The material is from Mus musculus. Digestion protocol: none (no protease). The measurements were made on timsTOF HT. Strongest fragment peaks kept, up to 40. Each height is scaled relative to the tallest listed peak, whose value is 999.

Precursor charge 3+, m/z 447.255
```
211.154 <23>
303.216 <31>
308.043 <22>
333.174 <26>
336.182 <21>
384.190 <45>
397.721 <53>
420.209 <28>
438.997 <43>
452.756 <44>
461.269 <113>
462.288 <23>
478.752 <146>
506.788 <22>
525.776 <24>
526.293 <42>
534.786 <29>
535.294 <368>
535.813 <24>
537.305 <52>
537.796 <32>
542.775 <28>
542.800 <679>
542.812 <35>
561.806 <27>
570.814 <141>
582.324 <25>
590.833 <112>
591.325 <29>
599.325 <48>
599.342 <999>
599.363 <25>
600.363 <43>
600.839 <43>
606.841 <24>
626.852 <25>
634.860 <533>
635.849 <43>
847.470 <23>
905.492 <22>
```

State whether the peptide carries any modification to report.
No modification to report.

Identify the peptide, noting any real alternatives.
AALYGRLYERK, probability 99%

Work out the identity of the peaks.
y2 = 303.216; y7-NH3++ = 452.756; y7++ = 461.269; y8++ = 542.800; y9-NH3++ = 590.833; y9++ = 599.342; y10++ = 634.860

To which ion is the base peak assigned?
Ion y9++ is the peak at m/z 599.342: the last 9 residues (LYGRLYERK), charge 2+.

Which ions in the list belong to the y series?
y2, y7, y8, y9 and y10.

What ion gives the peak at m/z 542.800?
Peak at m/z 542.800, assigned y8++: the last 8 residues (YGRLYERK), charge 2+.